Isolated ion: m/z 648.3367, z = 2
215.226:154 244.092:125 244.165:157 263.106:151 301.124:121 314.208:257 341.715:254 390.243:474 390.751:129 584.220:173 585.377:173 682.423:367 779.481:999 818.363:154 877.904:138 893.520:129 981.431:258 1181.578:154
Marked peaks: 585.377 [y4], 682.423 [y5], 341.715 [y5²⁺], 779.481 [y6], 390.243 [y6²⁺], 893.520 [y7], 244.092 [int(EN)], 314.208 [int(K(lac)L)]
ID: ESGENPPPK(lac)LR
Match probability: 40%

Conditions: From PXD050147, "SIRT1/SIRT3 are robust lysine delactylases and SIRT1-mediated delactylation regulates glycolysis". The biological source of the sample is Homo sapiens. The sample: strain: HepG2; material: cells; health: hepatoblastoma; genotype: SIRT1 knockout; extract: lysine lactylation peptide enrichment (pan anti-Kla). Digestion protease: trypsin. The peptide ions were fragmented by HCD; the mass spectrometer was Q Exactive HF.